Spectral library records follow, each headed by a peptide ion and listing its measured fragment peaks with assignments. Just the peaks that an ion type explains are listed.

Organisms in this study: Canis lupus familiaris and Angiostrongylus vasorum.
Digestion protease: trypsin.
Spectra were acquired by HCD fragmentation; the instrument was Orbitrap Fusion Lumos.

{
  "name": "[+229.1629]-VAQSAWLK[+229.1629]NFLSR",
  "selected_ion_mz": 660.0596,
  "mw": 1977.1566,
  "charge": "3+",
  "mz_values": [159.091, 175.118, 230.169, 245.124, 262.150, 301.242, 329.237, 400.274, 528.333, 553.846, 597.353, 615.364, 636.343, 646.886, 654.054, 671.914, 682.407, 686.401, 725.916, 728.936, 789.948, 802.469, 825.467, 859.010, 872.480, 902.521, 976.573, 985.564, 993.601, 1106.684, 1292.762, 1363.800, 1450.831],
  "intensity_values": [0.28, 0.53, 1.00, 0.09, 0.09, 0.37, 0.29, 0.25, 0.20, 0.11, 0.11, 0.26, 0.11, 0.19, 0.37, 0.30, 0.14, 0.62, 0.20, 0.46, 0.15, 0.27, 0.88, 0.12, 0.20, 0.26, 0.13, 0.16, 0.17, 0.12, 0.21, 0.09, 0.23],
  "assignment": ["imm. W", "y1+", "cleaved tag", "y2-NH3+", "y2+", "a1+", "b1+", "b2+", "b3+", "y7++", "b4-H2O+", "b4+", "y5+", "y8++", "precursor-H2O+++", "b8++", "y9++", "b5+", "y10++", "b9++", "y11++", "b10++", "y12++", "b11++", "b6+", "b12++", "y6-NH3+", "b7+", "y6+", "y7+", "y8+", "y9+", "y10+"]
}
Confidence in the match: 99%

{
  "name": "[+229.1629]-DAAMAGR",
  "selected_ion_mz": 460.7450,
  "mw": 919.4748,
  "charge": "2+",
  "mz_values": [158.092, 175.118, 345.197, 416.233, 487.271, 576.292, 618.311, 689.347],
  "intensity_values": [0.27, 0.40, 0.33, 0.34, 0.69, 1.00, 0.49, 0.30],
  "assignment": ["y1-NH3+", "y1+", "b1+", "b2+", "b3+", "y6+", "b4+", "b5+"]
}
Confidence in the match: 99%

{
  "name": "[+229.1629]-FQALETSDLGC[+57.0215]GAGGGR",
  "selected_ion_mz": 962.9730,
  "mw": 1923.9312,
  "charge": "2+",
  "mz_values": [133.042, 158.092, 175.118, 230.169, 313.185, 329.156, 349.243, 377.237, 505.296, 576.333, 689.418, 691.293, 804.376, 818.460, 988.529, 1107.482, 1121.567, 1236.526, 1349.611, 1420.648, 1531.673, 1548.696],
  "intensity_values": [0.08, 0.09, 0.21, 1.00, 0.12, 0.15, 0.21, 0.38, 0.44, 0.26, 0.18, 0.11, 0.76, 0.19, 0.17, 0.26, 0.43, 0.24, 0.27, 0.18, 0.19, 0.18],
  "assignment": ["imm. C(cam)", "y1-NH3+", "y1+", "cleaved tag", "internal QAL", "y4-NH3+", "a1+", "b1+", "b2+", "b3+", "b4+", "y8+", "y9+", "b5+", "b7-H2O+", "y12+", "b8+", "y13+", "y14+", "y15+", "y16-NH3+", "y16+"]
}
Confidence in the match: 99%

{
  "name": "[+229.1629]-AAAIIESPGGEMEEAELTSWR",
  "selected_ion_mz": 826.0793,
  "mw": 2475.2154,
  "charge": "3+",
  "mz_values": [102.055, 155.081, 159.091, 175.119, 185.091, 201.086, 212.103, 230.170, 233.095, 241.081, 242.113, 244.092, 259.092, 261.090, 301.207, 341.145, 344.171, 361.197, 372.244, 390.132, 415.287, 443.281, 448.230, 528.370, 549.278, 556.365, 601.228, 662.362, 669.450, 770.498, 791.404, 798.492, 857.530, 862.441, 867.514, 885.524, 973.471, 991.484, 1102.519, 1120.527, 1225.662, 1251.567, 1380.614, 1437.631, 1494.655, 1495.656, 1591.701, 1592.708],
  "intensity_values": [0.06, 0.09, 0.05, 0.24, 0.04, 0.04, 0.16, 0.19, 0.06, 0.04, 0.04, 0.04, 0.04, 0.07, 0.07, 0.24, 0.07, 0.05, 0.15, 0.04, 0.09, 0.64, 0.14, 0.11, 0.13, 1.00, 0.06, 0.18, 0.49, 0.06, 0.13, 0.49, 0.05, 0.26, 0.14, 0.33, 0.04, 0.20, 0.07, 0.25, 0.04, 0.21, 0.04, 0.09, 0.14, 0.15, 0.12, 0.14],
  "assignment": ["imm. E", "internal PG", "imm. W", "y1+", "internal SP", "internal EA", "internal PGG", "cleaved tag", "internal EM-CO", "internal EE-H2O", "internal SPG", "internal GGE", "internal EE", "internal EM", "b1+", "internal PGGE", "y2-NH3+", "y2+", "b2+", "internal EME", "a3+", "b3+", "y3+", "a4+", "y4+", "b4+", "internal PGGEME", "y5+", "b5+", "a6+", "y6+", "b6+", "a7+", "y7+", "b7-H2O+", "b7+", "y8-H2O+", "y8+", "y9-H2O+", "y9+", "b11+", "y10+", "y11+", "y12+", "y13+", "y13+ isotope", "y14+", "y14+ isotope"]
}
Confidence in the match: 99%

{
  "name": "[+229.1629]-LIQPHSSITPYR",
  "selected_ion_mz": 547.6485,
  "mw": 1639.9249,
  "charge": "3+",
  "mz_values": [101.071, 110.071, 136.075, 175.118, 207.123, 225.097, 230.169, 235.118, 315.258, 343.253, 409.757, 418.207, 428.343, 435.234, 453.273, 456.337, 480.748, 487.783, 496.788, 519.255, 520.268, 536.281, 541.644, 544.326, 553.330, 556.401, 567.369, 584.395, 594.850, 649.366, 681.445, 736.397, 805.417, 823.428, 942.479, 960.486, 1039.529, 1057.540],
  "intensity_values": [0.03, 0.09, 0.09, 0.22, 0.25, 0.03, 0.14, 0.16, 0.07, 0.30, 0.17, 0.25, 0.03, 0.15, 0.16, 0.62, 0.07, 0.19, 0.04, 0.04, 0.03, 0.11, 0.20, 0.05, 0.03, 0.09, 0.05, 1.00, 0.08, 0.14, 0.03, 0.36, 0.10, 0.96, 0.06, 0.24, 0.04, 0.21],
  "assignment": ["imm. Q", "imm. H", "imm. Y", "y1+", "internal PH-CO", "internal HS", "cleaved tag", "internal PH", "a1+", "b1+", "b5++", "y3-NH3+", "a2+", "y3+", "b6++", "b2+", "y8++", "b7-H2O++", "b7++", "y4-NH3+", "y9-H2O++", "y4+", "precursor-H2O+++", "b8-H2O++", "b8++", "a3+", "b3-NH3+", "b3+", "b9-H2O++", "y5+", "b4+", "y6+", "y7-H2O+", "y7+", "y8-H2O+", "y8+", "y9-H2O+", "y9+"]
}
Confidence in the match: 99%

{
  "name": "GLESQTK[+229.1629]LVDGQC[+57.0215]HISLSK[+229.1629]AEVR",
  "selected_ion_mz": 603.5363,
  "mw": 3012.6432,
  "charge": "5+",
  "mz_values": [102.055, 110.071, 143.118, 171.112, 175.118, 216.097, 230.170, 274.187, 298.096, 300.155, 441.302, 459.312, 471.348, 510.286, 559.840, 571.980, 572.396, 610.322, 616.381, 643.345, 674.402, 684.910, 764.926, 833.809, 857.466, 906.467, 914.979, 964.513, 1021.057, 1021.557, 1118.671, 1231.757],
  "intensity_values": [0.09, 0.22, 0.94, 0.46, 0.35, 0.14, 0.60, 0.56, 0.12, 0.09, 0.20, 0.21, 0.08, 0.13, 1.00, 0.17, 0.11, 0.25, 0.84, 0.09, 0.11, 0.64, 0.53, 0.13, 0.47, 0.10, 0.90, 0.16, 0.10, 0.15, 0.25, 0.12],
  "assignment": ["imm. E", "imm. H", "a2+", "b2+", "y1+", "internal SQ", "cleaved tag", "y2+", "internal C[+57.0215]H", "b3+", "internal TK[+229.1629]-H2O", "internal TK[+229.1629]", "internal K[+229.1629]L", "y11+++", "y8++", "y13+++", "internal TK[+229.1629]L", "y14+++", "y9++", "y15+++", "internal SQTK[+229.1629]", "y10++", "y11++", "y18+++", "y13++", "y14-NH3++", "y14++", "y15++", "y16++", "y16++ isotope", "y8+", "y9+"]
}
Confidence in the match: 99%